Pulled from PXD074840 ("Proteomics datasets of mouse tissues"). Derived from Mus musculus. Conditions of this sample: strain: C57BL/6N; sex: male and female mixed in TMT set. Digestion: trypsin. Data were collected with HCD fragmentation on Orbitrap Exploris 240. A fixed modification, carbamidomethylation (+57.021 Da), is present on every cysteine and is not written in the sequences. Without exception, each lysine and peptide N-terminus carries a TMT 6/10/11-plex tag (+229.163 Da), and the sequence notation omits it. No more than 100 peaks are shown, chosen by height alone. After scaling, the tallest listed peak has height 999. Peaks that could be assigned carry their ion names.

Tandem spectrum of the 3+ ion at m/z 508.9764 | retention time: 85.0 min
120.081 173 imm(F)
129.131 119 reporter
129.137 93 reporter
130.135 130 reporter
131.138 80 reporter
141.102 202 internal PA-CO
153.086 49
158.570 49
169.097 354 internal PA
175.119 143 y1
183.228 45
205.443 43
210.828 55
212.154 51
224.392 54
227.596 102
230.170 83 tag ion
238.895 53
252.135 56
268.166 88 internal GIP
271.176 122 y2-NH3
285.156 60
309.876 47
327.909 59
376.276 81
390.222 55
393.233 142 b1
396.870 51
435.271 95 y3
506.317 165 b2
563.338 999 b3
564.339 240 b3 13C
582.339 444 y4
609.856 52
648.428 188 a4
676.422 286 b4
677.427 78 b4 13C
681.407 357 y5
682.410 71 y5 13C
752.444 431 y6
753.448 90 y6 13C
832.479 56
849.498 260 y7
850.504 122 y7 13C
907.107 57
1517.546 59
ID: YLGIPAVFFLR (99%)
Modifications: only the fixed ones
Backbone bonds with an ion: 9 of 10
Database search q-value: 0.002
From protein: UDP-glucuronosyltransferase (Ugt1a5, B2RT14)
Location: 159-169
Measured neutral mass: 1523.907 Da
Residues the ladder does not order: F9-L10